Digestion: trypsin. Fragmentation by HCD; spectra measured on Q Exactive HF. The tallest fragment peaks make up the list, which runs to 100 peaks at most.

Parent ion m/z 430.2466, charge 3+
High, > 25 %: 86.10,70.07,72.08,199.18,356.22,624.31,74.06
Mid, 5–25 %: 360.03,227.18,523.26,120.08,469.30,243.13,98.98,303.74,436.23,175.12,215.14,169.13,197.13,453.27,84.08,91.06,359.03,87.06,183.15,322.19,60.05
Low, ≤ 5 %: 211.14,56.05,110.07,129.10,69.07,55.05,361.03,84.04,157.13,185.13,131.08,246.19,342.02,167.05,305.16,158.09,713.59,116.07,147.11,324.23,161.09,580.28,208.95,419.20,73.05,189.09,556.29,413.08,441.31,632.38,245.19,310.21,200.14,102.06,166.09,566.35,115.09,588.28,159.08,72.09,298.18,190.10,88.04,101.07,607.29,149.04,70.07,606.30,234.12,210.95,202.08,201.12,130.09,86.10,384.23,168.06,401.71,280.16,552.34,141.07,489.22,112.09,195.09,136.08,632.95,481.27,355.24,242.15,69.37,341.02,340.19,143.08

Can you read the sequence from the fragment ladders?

Precursor m/z 430.2466 at 3+ works out to 1287.718 Da neutral mass.

y ladder (C-terminus first), start = water + proton (19.018):
y1 175.12: +156.10 = R
y2 322.19: +147.07 = F
y3 436.23: +114.04 = N
y4 523.26: +87.03 = S
y5 624.31: +101.05 = T
Gap between the last y ion and the whole peptide (MH+): 664.42 = an unread stretch

Beginning at a proton (1.007), read the b ions from the N-terminus:
b2 227.18: +226.17 = possibly L/I + L/I
b3 356.22: +129.04 = E
b4 469.30: +113.08 = L/I
b5 566.35: +97.05 = P

b 566.35 plus y 624.31 differs from the neutral mass plus two protons by 99.07 = V

From these steps alone: [226.17]ELPVTSNFR. I and L are not distinguished.

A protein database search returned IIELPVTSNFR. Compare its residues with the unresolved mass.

226.17 Da is II, whose residues add up to 226.168.
The peptide's calculated mass is 1287.719 Da.

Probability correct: 99%
Labelled peaks: S immonium (60.05), P immonium (70.07), V immonium (72.08), T immonium (74.06), E-H2O immonium (84.04), L/I immonium (86.10), N immonium (87.06), E immonium (102.06), R-NH3 immonium (112.09), F immonium (120.08), y1-NH3 (158.09), int TS-CO (161.09), int PV-CO (169.13), y1 (175.12), int LP-CO (183.15), int TS (189.09), int PV (197.13), a2 (199.18), int VT (201.12), int SN (202.08), int LP (211.14), int IE-CO (215.14), b2 (227.18), int IE (243.13), int PVT-H2O (280.16), int PVT (298.18), y2-NH3 (305.16), int LPV (310.21), y2 (322.19), int ELP (340.19), b3 (356.22), y7-H2O++ (401.71), y3-NH3 (419.20), y3 (436.23), a4 (441.31), int IELP (453.27), b4 (469.30), y4 (523.26), b5 (566.35), y5-H2O (606.30), y5-NH3 (607.29), y5 (624.31)